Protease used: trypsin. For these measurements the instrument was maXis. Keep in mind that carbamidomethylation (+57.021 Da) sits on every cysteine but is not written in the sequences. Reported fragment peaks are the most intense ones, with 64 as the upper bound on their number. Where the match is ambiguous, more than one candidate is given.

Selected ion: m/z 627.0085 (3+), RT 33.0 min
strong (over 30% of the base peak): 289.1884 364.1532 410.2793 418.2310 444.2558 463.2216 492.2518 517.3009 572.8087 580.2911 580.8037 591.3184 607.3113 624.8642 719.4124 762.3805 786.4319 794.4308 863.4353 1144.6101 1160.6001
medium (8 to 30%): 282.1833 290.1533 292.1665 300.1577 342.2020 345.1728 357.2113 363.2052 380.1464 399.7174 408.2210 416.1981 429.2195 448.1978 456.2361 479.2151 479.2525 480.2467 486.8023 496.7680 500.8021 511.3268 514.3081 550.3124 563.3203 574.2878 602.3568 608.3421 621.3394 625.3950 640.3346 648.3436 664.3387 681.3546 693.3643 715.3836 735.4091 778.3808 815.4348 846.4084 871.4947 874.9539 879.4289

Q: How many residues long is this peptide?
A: Length: 17 residues.

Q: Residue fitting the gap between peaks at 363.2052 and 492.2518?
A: The residue mass of glutamate (E) is 129.0426, which matches the gap of 129.0466.

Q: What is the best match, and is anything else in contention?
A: KYAEVKPALTNM[+15.9949]VEAAK
Match confidence: 99%

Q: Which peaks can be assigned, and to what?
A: [(591.3184, "b5"), (517.3009, "y5"), (418.2310, "y4"), (719.4124, "b6"), (444.2558, "b8(2+)"), (289.1884, "y3"), (364.1532, "internal YAE"), (463.2216, "internal YAEV"), (410.2793, "internal KPAL"), (1160.6001, "y11"), (492.2518, "b4"), (794.4308, "y15(2+)"), (580.8037, "y11(2+)"), (879.4289, "y8"), (778.3808, "y7"), (300.1577, "internal AEV"), (292.1665, "b2"), (363.2052, "b3"), (608.3421, "b11(2+)"), (574.2878, "b5-17"), (815.4348, "y8-64"), (563.3203, "a5"), (500.8021, "b9(2+)"), (621.3394, "precursor-17(3+)"), (496.7680, "y9(2+)"), (664.3387, "y6"), (282.1833, "internal PAL")]

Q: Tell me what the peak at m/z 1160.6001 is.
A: mz=1160.6001; ion=y11; description=the last 11 residues (PALTNMVEAAK), charge 1+